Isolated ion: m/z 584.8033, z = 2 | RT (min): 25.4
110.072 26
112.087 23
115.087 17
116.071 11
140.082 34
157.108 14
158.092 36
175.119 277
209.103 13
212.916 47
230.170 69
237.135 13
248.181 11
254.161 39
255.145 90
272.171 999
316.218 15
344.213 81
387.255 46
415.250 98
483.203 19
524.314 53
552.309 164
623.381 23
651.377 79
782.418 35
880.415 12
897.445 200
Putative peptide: (tmt)-NAHVMDPR
How sure: high, 99%
Modifications: a TMT 6/10/11-plex tag on the N-terminus
Formula: C46[13C]4H82N15[15N]O14S
Calculated monoisotopic mass: 1167.6022 Da
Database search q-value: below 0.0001
Protein: NADH dehydrogenase [ubiquinone] 1 alpha subcomplex subunit 6 (NDUFA6, A0A9L0T724)
Taxon: Equus caballus
Measured neutral mass: 1167.592 Da
Residues whose order the peaks leave open: none
Assignments:
110.072  immonium H
112.087  immonium R-NH3
157.108  y1-H2O
158.092  y1-NH3
175.119  y1
209.103  internal-AH
230.170  tag ion
237.135  internal-HV
254.161  y2-H2O
255.145  y2-NH3
272.171  y2
316.218  a1
344.213  b1
387.255  a2
415.250  b2
483.203  internal-HVMD
524.314  a3
552.309  b3
623.381  a4
651.377  b4
782.418  b5
880.415  b6-NH3
897.445  b6

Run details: The specimen is from Equus caballus. Sample conditions: strain: Warmblood; material: gluteus medius muscle; mixed groups: myofibrillar myopathy and control horses in one TMT10 set; extract: RIPA buffer protein extract, tryptic peptides. Cleaved with trypsin. The instrument used was Q Exactive HF.